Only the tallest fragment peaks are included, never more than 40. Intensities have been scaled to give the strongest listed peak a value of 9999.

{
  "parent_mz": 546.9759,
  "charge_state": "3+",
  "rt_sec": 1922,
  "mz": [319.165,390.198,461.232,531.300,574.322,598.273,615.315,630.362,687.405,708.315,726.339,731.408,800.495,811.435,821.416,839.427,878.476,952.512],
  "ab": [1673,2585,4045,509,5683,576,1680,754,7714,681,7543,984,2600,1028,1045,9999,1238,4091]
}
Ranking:
  KPAEDGQLIILAAGDK: 0.99
Modifications: none
Formula: C72H123N19O24
Share of listed intensity explained: 89%
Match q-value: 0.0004
Observed mass: 1637.906 Da
Order taken from the database: K1-G6, G14-K16
Annotation: 839.427 -> b_8; 687.405 -> y_7; 726.339 -> b_7; 574.322 -> y_6; 952.512 -> b_9; 461.232 -> y_5; 800.495 -> y_8; 390.198 -> y_4; 319.165 -> y_3; 821.416 -> b_8-H2O; 811.435 -> a_8; 598.273 -> b_6

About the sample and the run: The analysed material came from Arabidopsis thaliana. Experimental condition: strain: Col-0; time: 2.5 weeks growth; medium: soil, 16 hour photoperiod. Proteolytic enzyme: trypsin. Tandem mass spectra were obtained on Q Exactive.